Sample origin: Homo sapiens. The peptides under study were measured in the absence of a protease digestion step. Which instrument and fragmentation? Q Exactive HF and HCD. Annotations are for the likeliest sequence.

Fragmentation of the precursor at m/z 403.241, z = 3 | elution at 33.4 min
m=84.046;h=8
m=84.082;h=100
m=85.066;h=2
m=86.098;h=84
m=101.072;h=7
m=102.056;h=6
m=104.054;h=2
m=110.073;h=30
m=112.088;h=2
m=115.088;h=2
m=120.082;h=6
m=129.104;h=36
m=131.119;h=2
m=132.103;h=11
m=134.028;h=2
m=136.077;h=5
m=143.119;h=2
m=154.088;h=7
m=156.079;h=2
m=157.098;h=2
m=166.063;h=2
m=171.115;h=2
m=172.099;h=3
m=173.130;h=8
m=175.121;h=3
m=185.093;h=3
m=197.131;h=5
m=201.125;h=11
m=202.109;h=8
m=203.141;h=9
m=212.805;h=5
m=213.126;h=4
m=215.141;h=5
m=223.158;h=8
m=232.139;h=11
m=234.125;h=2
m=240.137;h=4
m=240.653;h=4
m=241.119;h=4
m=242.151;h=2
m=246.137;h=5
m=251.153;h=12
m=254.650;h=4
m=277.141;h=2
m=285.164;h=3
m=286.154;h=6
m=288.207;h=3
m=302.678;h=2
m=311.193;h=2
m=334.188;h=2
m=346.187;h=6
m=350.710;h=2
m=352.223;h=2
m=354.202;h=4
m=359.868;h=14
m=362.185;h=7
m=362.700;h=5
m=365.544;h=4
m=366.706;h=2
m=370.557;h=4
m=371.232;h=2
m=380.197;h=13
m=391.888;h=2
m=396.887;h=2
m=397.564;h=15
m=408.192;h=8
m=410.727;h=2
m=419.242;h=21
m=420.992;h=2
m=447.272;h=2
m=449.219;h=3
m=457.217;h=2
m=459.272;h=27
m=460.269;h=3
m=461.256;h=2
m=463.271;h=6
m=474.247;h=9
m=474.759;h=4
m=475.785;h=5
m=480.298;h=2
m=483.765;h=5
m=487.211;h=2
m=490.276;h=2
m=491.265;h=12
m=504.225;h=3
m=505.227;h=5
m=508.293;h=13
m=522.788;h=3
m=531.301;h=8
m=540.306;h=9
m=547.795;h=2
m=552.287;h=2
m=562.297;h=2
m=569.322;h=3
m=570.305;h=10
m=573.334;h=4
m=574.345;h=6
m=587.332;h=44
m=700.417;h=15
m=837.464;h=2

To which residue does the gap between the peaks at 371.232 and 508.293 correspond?
A residue mass of 137.059, that of histidine (H), matches the observed gap of 137.061.

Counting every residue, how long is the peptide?
Number of residues: 10.

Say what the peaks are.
{"imm E-H2O": 84.046, "imm K-NH3": 84.082, "imm L/I": 86.098, "imm Q": 101.072, "imm E": 102.056, "imm H": 110.073, "imm R-NH3": 112.088, "y1": 132.103, "int LH-CO": 223.158, "b2-H2O": 240.137, "b2-NH3": 241.119, "int IQ": 242.151, "b4-NH3(2+)": 246.137, "int LH": 251.153, "b4(2+)": 254.650, "y2": 288.207, "b5-NH3(2+)": 302.678, "b5(2+)": 311.193, "y6(2+)": 350.710, "b3-NH3": 354.202, "int ELH-H2O": 362.185, "b6-NH3(2+)": 366.706, "b3": 371.232, "int ELH": 380.197, "precursor-NH3(3+)": 397.564, "y7-NH3(2+)": 410.727, "y7(2+)": 419.242, "y4": 459.272, "y4 isotope": 460.269, "y8(2+)": 475.785, "a4": 480.298, "b4-NH3": 491.265, "b4": 508.293, "y9-H2O(2+)": 531.301, "y9(2+)": 540.306, "y5-NH3": 570.305, "y5": 587.332, "y6": 700.417}

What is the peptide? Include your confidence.
KELHIQGNRL
Reliability: 0.99

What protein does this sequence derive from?
Ras suppressor protein 1 (RSU1, Q15404), residues 183 to 192.